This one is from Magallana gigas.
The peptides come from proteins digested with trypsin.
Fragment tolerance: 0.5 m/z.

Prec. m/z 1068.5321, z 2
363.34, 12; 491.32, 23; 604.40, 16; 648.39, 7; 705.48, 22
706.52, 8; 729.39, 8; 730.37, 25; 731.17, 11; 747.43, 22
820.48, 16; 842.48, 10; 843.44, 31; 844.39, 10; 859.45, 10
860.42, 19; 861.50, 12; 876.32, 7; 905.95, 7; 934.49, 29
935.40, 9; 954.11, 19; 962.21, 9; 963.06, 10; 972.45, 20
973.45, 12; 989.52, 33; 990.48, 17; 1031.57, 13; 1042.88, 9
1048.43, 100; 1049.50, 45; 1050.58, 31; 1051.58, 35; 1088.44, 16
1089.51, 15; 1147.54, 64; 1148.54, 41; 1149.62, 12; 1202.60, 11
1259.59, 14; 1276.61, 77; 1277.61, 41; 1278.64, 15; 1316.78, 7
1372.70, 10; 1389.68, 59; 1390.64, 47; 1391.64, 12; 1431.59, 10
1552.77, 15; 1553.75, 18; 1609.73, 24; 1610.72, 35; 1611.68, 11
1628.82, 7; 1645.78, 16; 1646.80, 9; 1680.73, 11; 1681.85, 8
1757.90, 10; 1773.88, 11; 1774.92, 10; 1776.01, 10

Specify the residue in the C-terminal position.
Arginine, R.

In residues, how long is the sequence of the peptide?
Length: 19 residues.

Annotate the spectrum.
y3+ = 363.34 | y4+ = 491.32 | y5+ = 604.40 | y6+ = 705.48 | y6+ 13C = 706.52 | b7-H2O+ = 729.39 | b7-NH3+ = 730.37 | b7-NH3+ 13C = 731.17 | b7+ = 747.43 | y7+ = 820.48 | b8-H2O+ = 842.48 | b8-NH3+ = 843.44 | b8-NH3+ 13C = 844.39 | b8+ = 860.42 | b8+ 13C = 861.50 | y8+ = 934.49 | y8+ 13C = 935.40 | b9-NH3+ = 972.45 | b9-NH3+ 13C = 973.45 | b9+ = 989.52 | b9+ 13C = 990.48 | y9+ = 1048.43 | y9+ 13C = 1049.50 | b10+ = 1088.44 | y10+ = 1147.54 | y10+ 13C = 1148.54 | b11+ = 1202.60 | y11-NH3+ = 1259.59 | y11+ = 1276.61 | y11+ 13C = 1277.61 | b12+ = 1316.78 | y12-NH3+ = 1372.70 | y12+ = 1389.68 | y12+ 13C = 1390.64 | b13+ = 1431.59 | y13+ = 1552.77 | y13+ 13C = 1553.75 | y14+ = 1609.73 | b15-NH3+ = 1628.82 | b15+ = 1645.78 | b15+ 13C = 1646.80 | y15+ = 1680.73 | y15+ 13C = 1681.85 | b16+ = 1773.88 | b16+ 13C = 1774.92

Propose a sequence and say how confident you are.
1) LVNEAGYLEVNNDTLQSTR | 99%